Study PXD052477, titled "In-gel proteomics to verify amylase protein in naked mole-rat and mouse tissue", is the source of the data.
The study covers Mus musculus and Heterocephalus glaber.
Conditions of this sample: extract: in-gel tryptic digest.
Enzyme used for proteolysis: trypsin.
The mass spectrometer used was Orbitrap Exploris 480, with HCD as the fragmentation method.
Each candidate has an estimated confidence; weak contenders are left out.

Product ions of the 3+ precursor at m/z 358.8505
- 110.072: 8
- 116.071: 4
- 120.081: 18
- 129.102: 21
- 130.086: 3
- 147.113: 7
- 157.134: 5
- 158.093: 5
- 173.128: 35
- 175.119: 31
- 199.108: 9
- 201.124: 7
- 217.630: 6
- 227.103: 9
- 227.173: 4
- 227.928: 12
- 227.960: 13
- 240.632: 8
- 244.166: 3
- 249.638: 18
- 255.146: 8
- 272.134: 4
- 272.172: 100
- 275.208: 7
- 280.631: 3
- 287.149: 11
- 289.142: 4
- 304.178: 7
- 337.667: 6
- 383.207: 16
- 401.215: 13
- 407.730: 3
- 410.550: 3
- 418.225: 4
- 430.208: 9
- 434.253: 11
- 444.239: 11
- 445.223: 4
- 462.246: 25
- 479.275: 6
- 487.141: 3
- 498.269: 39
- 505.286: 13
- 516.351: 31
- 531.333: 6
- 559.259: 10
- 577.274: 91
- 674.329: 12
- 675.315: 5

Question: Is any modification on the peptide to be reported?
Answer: No modification to report.

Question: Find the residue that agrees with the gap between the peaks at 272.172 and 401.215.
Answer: Delta = 129.043; match: glutamate (E) (residue mass 129.043).

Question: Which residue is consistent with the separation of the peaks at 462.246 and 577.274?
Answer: Spacing 115.028 -> aspartate (D), residue mass 115.027.

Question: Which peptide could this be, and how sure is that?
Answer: FRGTDPEPR
Confidence in the match: confident
Also possible: none

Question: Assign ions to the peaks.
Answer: 120.081 Imm-F, 158.093 y1-17, 175.119 y1, 199.108 internal PE-28, 227.103 internal PE, 240.632 y4-18^2+, 249.638 y4^2+, 255.146 y2-17, 272.172 y2, 280.631 b5-17^2+, 287.149 b2-17, 289.142 b5^2+, 304.178 b2, 337.667 b6^2+, 383.207 y3-18, 401.215 y3, 430.208 internal RGTD, 434.253 a4, 444.239 b4-18, 445.223 b4-17, 462.246 b4, 498.269 y4, 559.259 b5-18, 577.274 b5, 674.329 b6

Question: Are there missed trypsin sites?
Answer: Missed after R2; count 1.

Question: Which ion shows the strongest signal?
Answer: That peak, m/z 272.172, is y2: the last 2 residues (PR), charge 1+.

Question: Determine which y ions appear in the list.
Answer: y1, y2, y3 and y4.